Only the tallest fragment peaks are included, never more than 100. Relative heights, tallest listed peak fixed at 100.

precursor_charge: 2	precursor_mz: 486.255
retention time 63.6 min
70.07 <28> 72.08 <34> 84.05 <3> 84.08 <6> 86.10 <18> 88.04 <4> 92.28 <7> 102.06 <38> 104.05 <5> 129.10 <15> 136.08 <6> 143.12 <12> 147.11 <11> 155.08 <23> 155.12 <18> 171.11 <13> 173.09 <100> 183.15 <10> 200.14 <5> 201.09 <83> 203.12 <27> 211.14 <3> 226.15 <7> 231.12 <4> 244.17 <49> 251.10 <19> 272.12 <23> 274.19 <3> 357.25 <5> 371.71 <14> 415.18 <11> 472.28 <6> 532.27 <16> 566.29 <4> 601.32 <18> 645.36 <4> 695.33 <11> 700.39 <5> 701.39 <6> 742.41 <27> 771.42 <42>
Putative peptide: AEAVEDLPK - near certain, 99%
Elemental formula: C42H70N10O16; Calculated mass: 970.4971 Da; Share of listed intensity explained: 73%; Bond coverage: 7 of 8; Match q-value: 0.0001; Observed mass: 970.495 Da
Explained peaks: y_1 at 147.11; y_2 at 244.17; y_3 at 357.25; y_4 at 472.28; y_5 at 601.32; y_6 at 700.39; y_7 at 771.42; b_2 at 201.09; b_3 at 272.12; y_1-H2O at 129.10; y_2-H2O at 226.15; a_2 at 173.09; internal AV-CO at 143.12; internal AV at 171.11; internal LP-CO at 183.15; internal LP at 211.14; internal AVED at 415.18; imm(P) at 70.07; imm(V) at 72.08; imm(E-H2O) at 84.05; imm(K-NH3) at 84.08; imm(L/I) at 86.10; imm(D) at 88.04; imm(E) at 102.06

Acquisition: Recorded for this sample: organism: Thalassiosira pseudonana; strain: CCMP1335; material: whole cells; treatment: zinc added (no cobalt); time: log phase; medium: EDTA-buffered trace metal seawater medium. Digest: trypsin. Acquisition was done on Q Exactive.